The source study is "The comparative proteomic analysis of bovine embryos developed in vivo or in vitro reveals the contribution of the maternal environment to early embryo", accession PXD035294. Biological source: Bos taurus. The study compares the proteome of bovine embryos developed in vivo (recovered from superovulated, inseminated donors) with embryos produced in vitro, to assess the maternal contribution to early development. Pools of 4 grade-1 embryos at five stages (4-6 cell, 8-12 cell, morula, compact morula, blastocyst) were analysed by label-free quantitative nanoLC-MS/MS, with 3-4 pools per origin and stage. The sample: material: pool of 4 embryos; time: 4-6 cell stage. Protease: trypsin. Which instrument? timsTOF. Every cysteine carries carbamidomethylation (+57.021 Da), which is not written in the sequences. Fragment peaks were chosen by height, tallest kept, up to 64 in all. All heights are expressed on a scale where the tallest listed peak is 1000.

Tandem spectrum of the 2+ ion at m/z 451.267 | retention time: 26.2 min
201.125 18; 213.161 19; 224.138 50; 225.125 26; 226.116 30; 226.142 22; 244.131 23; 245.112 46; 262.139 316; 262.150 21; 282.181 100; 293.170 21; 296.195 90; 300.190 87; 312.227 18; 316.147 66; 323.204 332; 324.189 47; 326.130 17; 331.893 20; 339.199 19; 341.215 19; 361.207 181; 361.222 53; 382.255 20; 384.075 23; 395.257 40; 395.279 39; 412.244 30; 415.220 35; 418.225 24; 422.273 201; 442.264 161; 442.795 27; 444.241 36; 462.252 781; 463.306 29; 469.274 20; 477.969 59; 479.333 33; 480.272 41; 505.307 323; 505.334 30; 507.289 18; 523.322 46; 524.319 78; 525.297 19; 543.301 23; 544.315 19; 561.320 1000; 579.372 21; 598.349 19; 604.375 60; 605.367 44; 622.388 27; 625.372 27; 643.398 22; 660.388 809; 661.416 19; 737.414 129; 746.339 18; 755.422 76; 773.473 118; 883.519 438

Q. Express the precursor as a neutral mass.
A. Result 900.519 Da; calc: (m/z − 1.00728) × 2.

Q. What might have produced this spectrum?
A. QLVVTVDK
Estimated probability: 99%

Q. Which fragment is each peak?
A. b2-H2O = 224.14 | b2-NH3 = 225.13 | y2-H2O = 244.13 | y2-NH3 = 245.11 | y2 = 262.14 | int VVT-H2O = 282.18 | int VVT = 300.19 | int LVV = 312.23 | int TVD = 316.15 | b3-H2O = 323.20 | b3-NH3 = 324.19 | b3 = 341.22 | y3 = 361.21 | b4-H2O = 422.27 | precursor-H2O²⁺ = 442.26 | y4-H2O = 444.24 | y4 = 462.25 | b5-H2O = 523.32 | y5 = 561.32 | b6-H2O = 622.39 | y6 = 660.39 | b7-H2O = 737.41 | b7 = 755.42 | y7 = 773.47

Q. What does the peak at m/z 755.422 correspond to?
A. At m/z 755.422 the ion is b7, which denotes the first 7 residues (QLVVTVD), charge 1+.

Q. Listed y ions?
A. y2, y3, y4, y5, y6 and y7.